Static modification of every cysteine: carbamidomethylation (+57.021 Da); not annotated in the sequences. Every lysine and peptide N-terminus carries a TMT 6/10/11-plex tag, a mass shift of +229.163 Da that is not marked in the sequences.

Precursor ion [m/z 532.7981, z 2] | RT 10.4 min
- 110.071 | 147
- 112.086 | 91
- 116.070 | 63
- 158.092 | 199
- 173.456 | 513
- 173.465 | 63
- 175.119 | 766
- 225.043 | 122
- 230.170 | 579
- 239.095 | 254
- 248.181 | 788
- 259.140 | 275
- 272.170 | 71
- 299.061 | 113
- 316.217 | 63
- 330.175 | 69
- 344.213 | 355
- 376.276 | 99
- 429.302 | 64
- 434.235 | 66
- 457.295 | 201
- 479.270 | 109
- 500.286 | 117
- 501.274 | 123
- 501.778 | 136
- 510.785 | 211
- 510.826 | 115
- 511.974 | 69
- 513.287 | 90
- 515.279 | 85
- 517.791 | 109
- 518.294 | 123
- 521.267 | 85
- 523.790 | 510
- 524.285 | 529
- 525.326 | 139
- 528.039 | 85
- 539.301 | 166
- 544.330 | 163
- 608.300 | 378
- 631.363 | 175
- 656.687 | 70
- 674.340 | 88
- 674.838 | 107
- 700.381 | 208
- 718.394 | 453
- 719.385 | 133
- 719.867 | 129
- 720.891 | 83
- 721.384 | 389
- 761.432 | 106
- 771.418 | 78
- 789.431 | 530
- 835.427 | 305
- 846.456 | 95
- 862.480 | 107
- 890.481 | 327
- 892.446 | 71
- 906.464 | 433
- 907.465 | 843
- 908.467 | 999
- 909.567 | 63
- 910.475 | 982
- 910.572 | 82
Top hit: NISSSATR (99%)
Modifications: only the fixed ones
Calculated mass: 1063.5825 Da
Error: -0.8 ppm
Share of listed intensity explained: 45%
Backbone bonds with an ion: 7 of 7
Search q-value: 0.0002
Protein match: Ubiquilin-like protein (UBQLNL, Q8IYU4)
Residues: 25-32
Taxon: Homo sapiens
Precursor neutral mass: 1063.582 Da
Ions assigned: imm R-NH3 = 112.086; y(1)-NH3 = 158.092; y(1) = 175.119; whole tag = 230.170; y(2)-NH3 = 259.140; a(1) = 316.217; y(3)-NH3 = 330.175; b(1) = 344.213; a(2) = 429.302; y(4) = 434.235; b(2) = 457.295; y(5) = 521.267; p-H2O²⁺ = 523.790; p-NH3²⁺ = 524.285; b(3) = 544.330; y(6) = 608.300; b(4) = 631.363; b(5)-H2O = 700.381; b(5) = 718.394; y(7) = 721.384; a(6) = 761.432; b(6)-H2O = 771.418; b(6) = 789.431; a(7) = 862.480; b(7) = 890.481

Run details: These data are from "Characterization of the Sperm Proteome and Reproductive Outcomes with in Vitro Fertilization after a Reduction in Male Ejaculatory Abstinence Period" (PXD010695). Source organism: Homo sapiens. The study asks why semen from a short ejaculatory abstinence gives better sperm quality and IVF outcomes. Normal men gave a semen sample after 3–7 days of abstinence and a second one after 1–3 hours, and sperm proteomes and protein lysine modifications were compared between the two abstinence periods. Experimental condition: material: sperm from semen; clinical group: normal. Enzyme used for proteolysis: trypsin. Instrument: Orbitrap Fusion (fragmentation by HCD).